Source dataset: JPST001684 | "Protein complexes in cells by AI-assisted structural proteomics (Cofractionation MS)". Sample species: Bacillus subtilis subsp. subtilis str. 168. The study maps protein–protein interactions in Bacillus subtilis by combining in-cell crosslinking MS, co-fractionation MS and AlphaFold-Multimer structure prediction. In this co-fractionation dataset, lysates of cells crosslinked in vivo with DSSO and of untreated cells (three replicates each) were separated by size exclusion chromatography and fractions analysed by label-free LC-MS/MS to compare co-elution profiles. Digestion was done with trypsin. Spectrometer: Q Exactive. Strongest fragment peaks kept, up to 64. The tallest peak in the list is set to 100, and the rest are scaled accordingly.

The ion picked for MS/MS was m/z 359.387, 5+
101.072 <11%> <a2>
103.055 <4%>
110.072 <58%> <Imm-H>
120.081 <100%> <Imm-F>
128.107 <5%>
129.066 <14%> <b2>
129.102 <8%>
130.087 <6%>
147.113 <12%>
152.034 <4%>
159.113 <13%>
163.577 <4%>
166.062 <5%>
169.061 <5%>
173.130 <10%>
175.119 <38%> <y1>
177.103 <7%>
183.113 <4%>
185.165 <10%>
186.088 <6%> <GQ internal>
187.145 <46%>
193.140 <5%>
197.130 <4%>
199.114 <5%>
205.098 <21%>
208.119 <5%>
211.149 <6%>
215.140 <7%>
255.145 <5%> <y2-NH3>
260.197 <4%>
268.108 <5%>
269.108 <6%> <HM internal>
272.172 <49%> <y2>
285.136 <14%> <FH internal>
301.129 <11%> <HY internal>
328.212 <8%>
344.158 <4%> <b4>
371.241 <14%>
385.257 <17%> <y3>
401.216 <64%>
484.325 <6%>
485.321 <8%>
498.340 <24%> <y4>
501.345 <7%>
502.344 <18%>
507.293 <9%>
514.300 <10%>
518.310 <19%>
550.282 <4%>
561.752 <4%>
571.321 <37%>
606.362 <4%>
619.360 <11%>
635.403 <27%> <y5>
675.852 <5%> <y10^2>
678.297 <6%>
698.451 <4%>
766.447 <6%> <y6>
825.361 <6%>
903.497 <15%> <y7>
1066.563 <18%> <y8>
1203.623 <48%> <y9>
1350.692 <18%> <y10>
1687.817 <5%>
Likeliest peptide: AGQSVFHYHMHIIPR [0.99]
Calculated monoisotopic mass: 1791.8991 Da
Explained intensity: 52%
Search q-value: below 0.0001
Source protein: Protein hit (hit, O07513)
Species: Bacillus subtilis
Residues whose order the peaks leave open: A1-G2, Q3-S4